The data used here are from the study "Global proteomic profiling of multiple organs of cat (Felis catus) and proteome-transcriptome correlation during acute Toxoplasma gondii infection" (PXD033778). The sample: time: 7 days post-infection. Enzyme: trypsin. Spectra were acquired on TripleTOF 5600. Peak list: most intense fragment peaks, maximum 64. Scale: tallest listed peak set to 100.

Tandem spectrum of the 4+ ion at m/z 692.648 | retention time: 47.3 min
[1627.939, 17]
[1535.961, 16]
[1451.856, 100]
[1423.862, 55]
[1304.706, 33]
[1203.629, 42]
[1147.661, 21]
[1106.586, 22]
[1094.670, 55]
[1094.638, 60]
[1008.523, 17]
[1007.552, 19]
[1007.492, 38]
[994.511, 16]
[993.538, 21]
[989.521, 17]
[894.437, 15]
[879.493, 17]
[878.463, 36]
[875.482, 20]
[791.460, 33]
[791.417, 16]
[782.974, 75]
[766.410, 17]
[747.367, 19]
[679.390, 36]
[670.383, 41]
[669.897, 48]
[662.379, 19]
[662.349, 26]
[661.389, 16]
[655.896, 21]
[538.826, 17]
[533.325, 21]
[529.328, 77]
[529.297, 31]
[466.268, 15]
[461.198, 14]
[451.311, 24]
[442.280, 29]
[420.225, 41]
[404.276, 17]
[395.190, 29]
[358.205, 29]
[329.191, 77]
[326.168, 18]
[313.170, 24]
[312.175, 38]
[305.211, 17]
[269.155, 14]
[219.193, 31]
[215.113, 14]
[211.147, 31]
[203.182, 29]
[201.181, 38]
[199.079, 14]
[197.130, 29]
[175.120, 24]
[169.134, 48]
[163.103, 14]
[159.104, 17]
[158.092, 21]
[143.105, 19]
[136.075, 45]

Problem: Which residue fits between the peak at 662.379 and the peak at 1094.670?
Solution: The gap equals 432.291 and corresponds to lysine (K) with an iTRAQ 8-plex tag, which has a residue mass of 432.300.

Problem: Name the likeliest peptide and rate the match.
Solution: [iTRAQ8plex]-DLEK[iTRAQ8plex]PFLLPVESVYSIPGR - 0.99

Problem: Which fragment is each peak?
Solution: 175.12 [y1], 329.19 [y3], 442.28 [y4], 878.46 [y8], 1106.59 [y10], 1203.63 [y11], 533.33 [b2], 662.38 [b3], 1094.67 [b4], 669.90 [b6++], 1451.86 [b7], 782.97 [b8++], 158.09 [y1-NH3], 215.11 [y2-NH3], 989.52 [y9-H2O], 538.83 [b4-H2O++], 661.39 [b6-NH3++], 326.17 [internal PVE], 136.08 [Y immonium], 305.21 [cleaved tag]

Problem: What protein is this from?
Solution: Elongation factor Tu (TUFM, A0ABI7Z494), residues 524 to 542.

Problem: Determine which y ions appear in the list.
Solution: y1, y3, y4, y8, y10 and y11.